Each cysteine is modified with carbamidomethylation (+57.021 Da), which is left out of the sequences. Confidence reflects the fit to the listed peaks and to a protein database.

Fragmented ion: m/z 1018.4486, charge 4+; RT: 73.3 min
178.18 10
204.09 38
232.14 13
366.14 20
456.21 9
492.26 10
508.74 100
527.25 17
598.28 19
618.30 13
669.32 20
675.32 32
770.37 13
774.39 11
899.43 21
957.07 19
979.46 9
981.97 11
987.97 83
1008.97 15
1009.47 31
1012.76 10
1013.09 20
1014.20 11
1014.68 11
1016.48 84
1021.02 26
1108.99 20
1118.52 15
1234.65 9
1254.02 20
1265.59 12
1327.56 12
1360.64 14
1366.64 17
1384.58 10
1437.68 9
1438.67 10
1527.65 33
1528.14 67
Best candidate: DNSGSHGSPTSGMLHGVFFSCNTEFNTGQPPQDSPYGR isolated at M+1 [0.60]
Labelled peaks:
- y9(2+), 508.74
- y9, 1016.48
- b29(2+) iso1, 1528.14
- b29(2+), 1527.65
- b24(2+), 1254.02
- b27(3+), 957.07
- y2, 232.14
- b25(2+), 1327.56
- b26(2+), 1384.58
- y4, 492.26

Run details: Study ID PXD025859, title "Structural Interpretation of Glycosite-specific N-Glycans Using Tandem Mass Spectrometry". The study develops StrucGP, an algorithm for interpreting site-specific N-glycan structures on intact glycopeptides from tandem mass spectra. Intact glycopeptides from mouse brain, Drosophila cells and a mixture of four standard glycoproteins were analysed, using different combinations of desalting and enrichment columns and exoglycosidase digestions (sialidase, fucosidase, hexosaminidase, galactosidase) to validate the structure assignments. Conditions of this sample: organism: Mus musculus; material: brain; treatment: hexosaminidase. For digestion, trypsin was used. How were the spectra acquired? On Orbitrap Fusion Lumos, using HCD.